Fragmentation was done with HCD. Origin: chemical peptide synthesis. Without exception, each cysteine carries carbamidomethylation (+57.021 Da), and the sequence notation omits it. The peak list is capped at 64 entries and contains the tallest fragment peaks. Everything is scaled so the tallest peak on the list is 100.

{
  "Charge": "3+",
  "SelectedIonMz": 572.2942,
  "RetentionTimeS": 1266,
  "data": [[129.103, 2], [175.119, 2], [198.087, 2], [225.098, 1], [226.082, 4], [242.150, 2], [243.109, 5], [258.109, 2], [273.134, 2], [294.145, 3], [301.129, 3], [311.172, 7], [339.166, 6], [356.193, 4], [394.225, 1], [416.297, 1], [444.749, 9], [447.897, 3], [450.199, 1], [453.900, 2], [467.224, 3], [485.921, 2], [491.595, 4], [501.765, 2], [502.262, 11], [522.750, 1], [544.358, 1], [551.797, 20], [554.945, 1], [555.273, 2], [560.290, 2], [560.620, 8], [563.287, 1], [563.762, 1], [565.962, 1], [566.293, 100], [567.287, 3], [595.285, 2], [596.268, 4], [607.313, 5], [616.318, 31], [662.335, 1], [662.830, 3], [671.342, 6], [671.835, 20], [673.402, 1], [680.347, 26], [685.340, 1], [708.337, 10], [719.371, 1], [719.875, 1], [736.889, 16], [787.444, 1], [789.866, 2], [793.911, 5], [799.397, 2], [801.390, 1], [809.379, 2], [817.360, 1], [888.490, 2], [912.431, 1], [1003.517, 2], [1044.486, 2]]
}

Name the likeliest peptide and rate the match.
QNIQEVDTNEQLKR
Conf.: 0.99

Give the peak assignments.
175.119: y1+ | 225.098: b2-H2O+ | 226.082: b2-NH3+ | 242.150: int IQ | 243.109: b2+ | 258.109: int QE | 339.166: b3-NH3+ | 356.193: b3+ | 394.225: y6++ | 416.297: y3+ | 444.749: y7++ | 453.900: y11+++ | 467.224: b4-NH3+ | 491.595: y12+++ | 502.262: y8++ | 544.358: y4+ | 551.797: y9++ | 566.293: parent-H2O+++ | 595.285: b5-H2O+ | 596.268: b5-NH3+ | 607.313: y10-H2O++ | 616.318: y10++ | 671.342: y11-H2O++ | 671.835: y11-NH3++ | 673.402: y5+ | 680.347: y11++ | 736.889: y12++ | 787.444: y6+ | 793.911: y13++ | 809.379: b7-H2O+ | 888.490: y7+ | 1003.517: y8+